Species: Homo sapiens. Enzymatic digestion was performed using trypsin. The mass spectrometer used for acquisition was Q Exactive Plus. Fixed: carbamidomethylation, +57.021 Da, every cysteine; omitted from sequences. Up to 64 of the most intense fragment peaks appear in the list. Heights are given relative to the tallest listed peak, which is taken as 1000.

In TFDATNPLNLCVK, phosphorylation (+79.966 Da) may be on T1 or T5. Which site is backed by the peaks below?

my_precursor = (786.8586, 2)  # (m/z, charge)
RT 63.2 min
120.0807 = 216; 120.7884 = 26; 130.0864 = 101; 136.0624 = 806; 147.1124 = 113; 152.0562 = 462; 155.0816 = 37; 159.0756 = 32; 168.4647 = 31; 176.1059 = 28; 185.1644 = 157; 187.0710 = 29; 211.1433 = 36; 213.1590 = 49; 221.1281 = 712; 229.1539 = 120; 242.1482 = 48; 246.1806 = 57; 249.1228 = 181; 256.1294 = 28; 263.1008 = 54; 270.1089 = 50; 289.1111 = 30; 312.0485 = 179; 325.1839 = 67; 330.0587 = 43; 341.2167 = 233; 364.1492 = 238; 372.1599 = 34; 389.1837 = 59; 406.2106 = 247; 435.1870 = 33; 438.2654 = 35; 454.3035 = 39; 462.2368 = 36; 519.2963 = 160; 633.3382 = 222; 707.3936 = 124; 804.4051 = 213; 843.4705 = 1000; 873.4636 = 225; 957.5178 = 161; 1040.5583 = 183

TFDAT[Phospho]NPLNLCVK, with T5 as the site. The site that agrees with b2 at 249.1228, b3 at 364.1492 and b4 at 435.1870 is T5 and not T1.

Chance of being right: 99%
Fragment matches: 147.1124: y1, 246.1806: y2, 406.2106: y3, 519.2963: y4, 633.3382: y5, 843.4705: y7, 957.5178: y8, 249.1228: b2, 364.1492: b3, 435.1870: b4, 130.0864: y1-NH3, 229.1539: y2-NH3, 389.1837: y3-NH3, 1040.5583: y9-H3PO4, 221.1281: a2, 159.0756: internal DA-CO, 187.0710: internal DA, 211.1433: internal PL, 263.1008: internal FD, 325.1839: internal NPL, 341.2167: internal LNL, 120.0807: imm. F